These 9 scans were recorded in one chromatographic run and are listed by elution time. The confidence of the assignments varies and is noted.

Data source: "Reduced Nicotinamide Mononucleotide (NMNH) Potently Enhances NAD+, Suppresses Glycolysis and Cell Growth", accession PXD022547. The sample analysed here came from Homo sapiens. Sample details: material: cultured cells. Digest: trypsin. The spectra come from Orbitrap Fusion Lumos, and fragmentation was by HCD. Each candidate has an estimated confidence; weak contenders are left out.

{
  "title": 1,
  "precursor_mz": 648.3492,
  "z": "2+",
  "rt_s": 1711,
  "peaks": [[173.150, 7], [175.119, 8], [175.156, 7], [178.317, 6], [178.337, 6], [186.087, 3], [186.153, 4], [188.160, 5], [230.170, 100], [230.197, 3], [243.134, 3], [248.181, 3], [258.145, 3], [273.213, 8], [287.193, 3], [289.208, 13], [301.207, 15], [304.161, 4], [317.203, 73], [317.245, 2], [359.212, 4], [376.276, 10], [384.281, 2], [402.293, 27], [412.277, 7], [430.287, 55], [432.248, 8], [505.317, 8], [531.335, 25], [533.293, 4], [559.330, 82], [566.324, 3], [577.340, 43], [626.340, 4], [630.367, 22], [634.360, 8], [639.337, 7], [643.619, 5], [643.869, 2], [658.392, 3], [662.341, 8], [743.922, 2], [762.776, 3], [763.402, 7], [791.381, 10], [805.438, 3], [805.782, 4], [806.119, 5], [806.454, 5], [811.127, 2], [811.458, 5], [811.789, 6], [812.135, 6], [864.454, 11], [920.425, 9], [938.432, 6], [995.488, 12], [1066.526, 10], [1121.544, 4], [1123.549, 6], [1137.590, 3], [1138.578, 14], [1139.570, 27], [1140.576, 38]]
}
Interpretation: [TMT6plex]-AMTEEEK[TMT6plex] 99%
Error: -0.5 ppm; Species: Homo sapiens; Termini: one end was not made by the enzyme
What each peak is: 230.170: whole tag; 273.213: a1; 301.207: b1; 376.276: y1; 432.248: b2; 505.317: y2; 533.293: b3; 634.360: y3; 639.337: precursor-H2O 2+; 662.341: b4; 763.402: y4; 791.381: b5; 864.454: y5; 920.425: b6; 995.488: y6

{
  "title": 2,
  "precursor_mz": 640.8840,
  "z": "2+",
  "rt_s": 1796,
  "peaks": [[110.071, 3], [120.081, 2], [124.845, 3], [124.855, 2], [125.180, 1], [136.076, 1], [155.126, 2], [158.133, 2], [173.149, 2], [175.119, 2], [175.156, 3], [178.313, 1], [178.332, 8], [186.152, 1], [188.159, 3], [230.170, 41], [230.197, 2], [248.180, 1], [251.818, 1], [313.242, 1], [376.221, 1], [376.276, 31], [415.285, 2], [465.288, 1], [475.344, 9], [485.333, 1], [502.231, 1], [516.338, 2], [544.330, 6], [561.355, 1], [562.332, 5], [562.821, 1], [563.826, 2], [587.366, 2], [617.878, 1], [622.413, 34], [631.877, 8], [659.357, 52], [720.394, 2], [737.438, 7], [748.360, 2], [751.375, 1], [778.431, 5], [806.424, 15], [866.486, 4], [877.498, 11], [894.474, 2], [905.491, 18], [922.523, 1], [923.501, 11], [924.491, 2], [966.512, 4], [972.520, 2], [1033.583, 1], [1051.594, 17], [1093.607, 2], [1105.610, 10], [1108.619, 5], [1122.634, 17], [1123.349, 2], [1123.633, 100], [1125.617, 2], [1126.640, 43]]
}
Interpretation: K[TMT6plex]GEDFVK[TMT6plex] 65% or [TMT6plex]-KGEDFVK[TMT6plex] 25%
Species: Homo sapiens
What each peak is under the best match: 120.081: imm(F); 230.170: whole tag; 376.276: y1; 415.285: b2; 475.344: y2; 516.338: a3; 544.330: b3; 622.413: y3; 631.877: precursor-H2O 2+; 659.357: b4; 737.438: y4; 778.431: a5; 806.424: b5; 866.486: y5; 877.498: a6; 905.491: b6; 923.501: y6

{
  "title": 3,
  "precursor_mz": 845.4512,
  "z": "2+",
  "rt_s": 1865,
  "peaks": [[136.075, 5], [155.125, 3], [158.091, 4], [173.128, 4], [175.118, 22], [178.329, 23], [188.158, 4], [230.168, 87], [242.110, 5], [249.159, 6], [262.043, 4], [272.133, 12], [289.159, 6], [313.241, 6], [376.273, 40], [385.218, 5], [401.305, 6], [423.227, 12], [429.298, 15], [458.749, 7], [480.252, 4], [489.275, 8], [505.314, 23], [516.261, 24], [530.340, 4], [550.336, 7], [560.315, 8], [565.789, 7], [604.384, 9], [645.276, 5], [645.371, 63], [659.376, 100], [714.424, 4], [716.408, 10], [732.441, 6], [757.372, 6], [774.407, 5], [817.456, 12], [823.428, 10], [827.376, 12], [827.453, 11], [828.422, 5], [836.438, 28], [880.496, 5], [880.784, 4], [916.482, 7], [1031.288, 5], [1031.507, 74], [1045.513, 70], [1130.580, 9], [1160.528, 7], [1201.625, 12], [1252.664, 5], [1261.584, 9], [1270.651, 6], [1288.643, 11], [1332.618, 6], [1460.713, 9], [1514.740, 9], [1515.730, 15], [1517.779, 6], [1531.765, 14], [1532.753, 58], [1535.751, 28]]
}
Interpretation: K[TMT6plex]ATDAEADVASLNR 55% or [TMT6plex]-KATDAEADVASLNR 45%
What each peak is under the best match: 158.091: y1-NH3; 175.118: y1; 230.168: whole tag; 272.133: y2-NH3; 289.159: y2; 385.218: y3-NH3; 401.305: a2; 423.227: y8 2+; 429.298: b2; 458.749: b7 2+; 489.275: y4; 516.261: b8 2+; 530.340: b3; 560.315: y5; 565.789: b9 2+; 645.371: b4; 659.376: y6; 716.408: b5; 757.372: y7-NH3; 774.407: y7; 827.453: b6-H2O; 828.422: b6-NH3; 836.438: precursor-H2O 2+; 916.482: b7; 1031.507: b8; 1045.513: y10; 1130.580: b9; 1160.528: y11; 1201.625: b10; 1261.584: y12; 1270.651: b11-H2O; 1288.643: b11; 1332.618: y13

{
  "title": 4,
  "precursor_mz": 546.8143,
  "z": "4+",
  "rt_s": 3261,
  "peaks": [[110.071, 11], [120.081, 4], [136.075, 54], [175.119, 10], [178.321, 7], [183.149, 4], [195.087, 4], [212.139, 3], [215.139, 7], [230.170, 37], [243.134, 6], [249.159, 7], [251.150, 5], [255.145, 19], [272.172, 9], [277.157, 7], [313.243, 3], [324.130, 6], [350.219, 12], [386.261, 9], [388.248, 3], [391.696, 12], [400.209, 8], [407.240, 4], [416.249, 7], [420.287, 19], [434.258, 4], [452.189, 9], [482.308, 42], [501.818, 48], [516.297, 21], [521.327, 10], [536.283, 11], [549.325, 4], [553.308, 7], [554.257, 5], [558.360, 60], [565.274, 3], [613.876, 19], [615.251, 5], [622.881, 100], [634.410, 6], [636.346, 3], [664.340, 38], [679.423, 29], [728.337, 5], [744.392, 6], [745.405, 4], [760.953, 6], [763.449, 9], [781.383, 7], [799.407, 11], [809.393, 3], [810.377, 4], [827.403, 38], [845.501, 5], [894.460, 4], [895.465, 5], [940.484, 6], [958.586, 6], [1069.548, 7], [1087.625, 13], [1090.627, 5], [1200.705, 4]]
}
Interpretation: VLHGEQYLELYK[TMT6plex]PLPR 99%
Error: -1.1 ppm; Species: Homo sapiens
What each peak is: 110.071: imm(H); 136.075: imm(Y); 175.119: y1; 195.087: internal-HG; 215.139: internal-LE-CO; 230.170: whole tag; 243.134: internal-LE; 249.159: internal-YL-CO; 251.150: internal-LH; 255.145: y2-NH3; 272.172: y2; 277.157: internal-YL; 324.130: internal-HGE; 350.219: b3; 407.240: b4; 420.287: y5 2+; 452.189: internal-HGEQ; 482.308: y4; 501.818: y6 2+; 521.327: internal-YK[TMT6plex]; 536.283: b5; 558.360: y7 2+; 613.876: y8-H2O 2+; 622.881: y8 2+; 634.410: internal-LYK[TMT6plex]; 636.346: a6; 664.340: b6; 679.423: y9 2+; 760.953: y10 2+; 799.407: a7; 809.393: b7-H2O; 810.377: b7-NH3; 827.403: b7; 940.484: b8

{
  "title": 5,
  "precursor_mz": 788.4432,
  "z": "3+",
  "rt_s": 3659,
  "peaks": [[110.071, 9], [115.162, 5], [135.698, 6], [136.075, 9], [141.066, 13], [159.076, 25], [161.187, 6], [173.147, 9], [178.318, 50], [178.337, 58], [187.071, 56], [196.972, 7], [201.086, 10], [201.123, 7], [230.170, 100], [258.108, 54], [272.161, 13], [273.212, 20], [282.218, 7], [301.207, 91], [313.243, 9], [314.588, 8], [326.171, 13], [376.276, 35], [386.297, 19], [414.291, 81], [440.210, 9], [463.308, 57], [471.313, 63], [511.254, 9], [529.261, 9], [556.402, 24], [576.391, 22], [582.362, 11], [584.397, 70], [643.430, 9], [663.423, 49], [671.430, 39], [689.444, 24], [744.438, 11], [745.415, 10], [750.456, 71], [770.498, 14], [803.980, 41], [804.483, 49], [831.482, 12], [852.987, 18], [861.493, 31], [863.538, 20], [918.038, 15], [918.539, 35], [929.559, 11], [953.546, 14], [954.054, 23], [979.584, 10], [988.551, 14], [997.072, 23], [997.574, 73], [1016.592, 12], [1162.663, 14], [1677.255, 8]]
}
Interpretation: GEALSALDSK[TMT6plex]ANNLSSLSK[TMT6plex] 99%
Error: -1.3 ppm; Species: Homo sapiens
What each peak is: 159.076: a2; 187.071: b2; 230.170: whole tag; 258.108: b3; 272.161: internal-ALS; 376.276: y1; 440.210: b5-H2O; 463.308: y2; 511.254: b6-H2O; 529.261: b6; 576.391: y3; 663.423: y4; 750.456: y5; 803.980: y11 2+; 804.483: y11 2+ isotope; 852.987: y12-NH3 2+; 861.493: y12 2+; 863.538: y6; 918.038: y13 2+; 953.546: y14 2+; 954.054: y14 2+ isotope; 988.551: y15-NH3 2+; 997.072: y15 2+; 1162.663: y9

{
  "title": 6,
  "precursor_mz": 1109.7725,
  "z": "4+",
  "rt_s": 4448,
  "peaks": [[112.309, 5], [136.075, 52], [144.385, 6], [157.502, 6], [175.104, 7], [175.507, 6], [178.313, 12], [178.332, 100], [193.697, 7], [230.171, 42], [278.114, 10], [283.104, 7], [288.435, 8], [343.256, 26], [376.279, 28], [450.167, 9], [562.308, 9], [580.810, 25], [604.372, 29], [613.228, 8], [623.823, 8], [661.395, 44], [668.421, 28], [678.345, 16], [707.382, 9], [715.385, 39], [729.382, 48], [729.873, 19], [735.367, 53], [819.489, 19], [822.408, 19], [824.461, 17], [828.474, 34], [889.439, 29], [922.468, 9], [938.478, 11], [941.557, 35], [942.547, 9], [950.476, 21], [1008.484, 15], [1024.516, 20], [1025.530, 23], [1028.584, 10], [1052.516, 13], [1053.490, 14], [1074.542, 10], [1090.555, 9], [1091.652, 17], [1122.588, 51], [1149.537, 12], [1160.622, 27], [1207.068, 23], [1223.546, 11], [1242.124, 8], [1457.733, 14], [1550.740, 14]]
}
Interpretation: [TMT6plex]-QLEDILSTYC[Carbamidomethyl]VDNNQGGPGEDGAQGEPAEPEDAEK[TMT6plex]SR via the M+2 peak 85%
Species: Homo sapiens
What each peak is: 136.075: imm(Y); 230.171: whole tag; 580.810: y8 2+; 715.385: b4; 729.382: y11 2+; 819.489: y5; 822.408: y13 2+; 828.474: b5; 941.557: b6; 950.476: y16 2+; 1028.584: b7; 1149.537: y20 2+; 1160.622: y8; 1457.733: y11

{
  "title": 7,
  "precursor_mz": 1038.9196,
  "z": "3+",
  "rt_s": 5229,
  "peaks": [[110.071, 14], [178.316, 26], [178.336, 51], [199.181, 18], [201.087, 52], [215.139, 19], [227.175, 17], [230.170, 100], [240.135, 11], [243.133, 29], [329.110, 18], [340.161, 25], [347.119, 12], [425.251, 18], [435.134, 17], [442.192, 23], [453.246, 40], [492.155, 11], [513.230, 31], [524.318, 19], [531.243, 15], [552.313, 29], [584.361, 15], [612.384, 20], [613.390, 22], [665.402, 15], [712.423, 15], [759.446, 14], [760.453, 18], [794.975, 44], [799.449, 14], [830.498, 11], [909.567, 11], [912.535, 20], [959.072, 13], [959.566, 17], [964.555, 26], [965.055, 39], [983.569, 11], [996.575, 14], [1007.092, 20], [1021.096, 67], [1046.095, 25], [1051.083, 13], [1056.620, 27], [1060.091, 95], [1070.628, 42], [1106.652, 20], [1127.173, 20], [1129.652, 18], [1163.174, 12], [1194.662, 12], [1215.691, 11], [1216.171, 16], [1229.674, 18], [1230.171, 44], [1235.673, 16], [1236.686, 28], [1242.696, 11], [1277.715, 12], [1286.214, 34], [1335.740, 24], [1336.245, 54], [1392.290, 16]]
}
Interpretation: SDGSLAPEK[TMT6plex]QSLFATK[TMT6plex]PGGGALVLLEA 90%
Error: -0.3 ppm; Species: Homo sapiens
What each peak is: 201.087: y2-H2O; 230.170: whole tag; 329.110: b4-H2O; 340.161: internal-PGGGA; 347.119: b4; 442.192: b5-H2O; 453.246: internal-PGGGAL; 513.230: b6-H2O; 531.243: b6; 584.361: internal-PEK[TMT6plex]; 613.390: internal-TK[TMT6plex]PG; 712.423: internal-PEK[TMT6plex]Q; 799.449: internal-PEK[TMT6plex]QS; 912.535: internal-PEK[TMT6plex]QSL; 996.575: y11; 1051.083: b16-H2O 2+; 1060.091: b16 2+; 1229.674: b21 2+; 1230.171: b21 2+ isotope; 1277.715: b22-NH3 2+; 1286.214: b22 2+; 1335.740: b23 2+; 1336.245: b23 2+ isotope; 1392.290: b24 2+

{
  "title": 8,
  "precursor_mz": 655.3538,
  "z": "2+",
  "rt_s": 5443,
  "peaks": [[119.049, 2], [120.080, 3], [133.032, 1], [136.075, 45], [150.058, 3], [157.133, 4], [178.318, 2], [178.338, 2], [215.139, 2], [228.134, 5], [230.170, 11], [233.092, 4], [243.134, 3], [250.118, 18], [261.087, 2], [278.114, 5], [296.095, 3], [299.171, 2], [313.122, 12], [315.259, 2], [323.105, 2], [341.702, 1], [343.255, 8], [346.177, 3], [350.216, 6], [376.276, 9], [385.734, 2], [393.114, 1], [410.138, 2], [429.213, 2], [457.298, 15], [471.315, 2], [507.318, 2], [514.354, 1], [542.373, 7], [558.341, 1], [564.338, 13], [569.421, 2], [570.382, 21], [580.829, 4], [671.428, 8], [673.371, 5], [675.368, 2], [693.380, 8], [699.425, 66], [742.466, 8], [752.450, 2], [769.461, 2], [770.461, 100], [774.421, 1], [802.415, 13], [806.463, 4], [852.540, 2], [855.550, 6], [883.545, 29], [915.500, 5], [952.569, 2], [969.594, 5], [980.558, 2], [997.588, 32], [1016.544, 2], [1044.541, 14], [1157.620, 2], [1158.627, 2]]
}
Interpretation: [TMT6plex]-LNLEAINYM 99%
Error: -1.5 ppm; Species: Homo sapiens; Termini: one end was not made by the enzyme
What each peak is: 136.075: imm(Y); 150.058: y1; 215.139: internal-LE-CO; 228.134: internal-NL; 230.170: whole tag; 243.134: internal-LE; 250.118: internal-NY-CO; 278.114: internal-NY; 299.171: internal-AIN; 313.122: y2; 315.259: a1; 343.255: b1; 410.138: y3-NH3; 457.298: b2; 570.382: b3; 671.428: a4; 699.425: b4; 742.466: a5; 752.450: b5-H2O; 770.461: b5; 855.550: a6; 883.545: b6; 969.594: a7; 980.558: b7-NH3; 997.588: b7

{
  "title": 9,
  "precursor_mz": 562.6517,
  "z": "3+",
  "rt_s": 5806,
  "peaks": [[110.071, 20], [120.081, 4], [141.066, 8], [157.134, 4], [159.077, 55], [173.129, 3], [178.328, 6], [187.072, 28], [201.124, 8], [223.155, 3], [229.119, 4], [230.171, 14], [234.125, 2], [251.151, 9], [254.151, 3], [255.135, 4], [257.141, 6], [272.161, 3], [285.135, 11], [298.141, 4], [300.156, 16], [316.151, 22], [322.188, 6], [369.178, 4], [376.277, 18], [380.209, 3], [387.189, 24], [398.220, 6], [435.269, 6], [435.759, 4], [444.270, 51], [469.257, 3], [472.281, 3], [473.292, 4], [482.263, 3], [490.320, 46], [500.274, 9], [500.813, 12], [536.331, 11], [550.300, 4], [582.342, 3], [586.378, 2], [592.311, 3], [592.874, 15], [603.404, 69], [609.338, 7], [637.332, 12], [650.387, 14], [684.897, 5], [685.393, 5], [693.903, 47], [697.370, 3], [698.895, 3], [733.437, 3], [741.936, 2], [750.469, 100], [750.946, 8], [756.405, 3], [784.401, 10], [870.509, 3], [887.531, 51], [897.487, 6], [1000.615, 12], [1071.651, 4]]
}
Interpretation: DALSDLALHFLNK[TMT6plex] 99%
Error: -1.1 ppm; Species: Homo sapiens
What each peak is: 110.071: imm(H); 120.081: imm(F); 159.077: a2; 173.129: internal-LS-CO; 187.072: b2; 201.124: internal-LS; 223.155: internal-LH-CO; 229.119: internal-DL; 230.171: whole tag; 251.151: internal-LH; 257.141: internal-HF-CO; 272.161: a3; 285.135: internal-HF; 298.141: internal-LSD-H2O; 300.156: b3; 316.151: internal-LSD; 322.188: internal-ALH; 369.178: b4-H2O; 376.277: y1; 387.189: b4; 398.220: internal-LHF; 435.759: y5-NH3 2+; 444.270: y5 2+; 469.257: internal-ALHF; 473.292: y2-NH3; 490.320: y2; 500.813: y6 2+; 536.331: y7 2+; 586.378: y3-NH3; 592.874: y8 2+; 603.404: y3; 650.387: y9 2+; 684.897: y10-H2O 2+; 685.393: y10-NH3 2+; 693.903: y10 2+; 741.936: y11-NH3 2+; 750.469: y4; 870.509: y5-NH3; 887.531: y5; 1000.615: y6; 1071.651: y7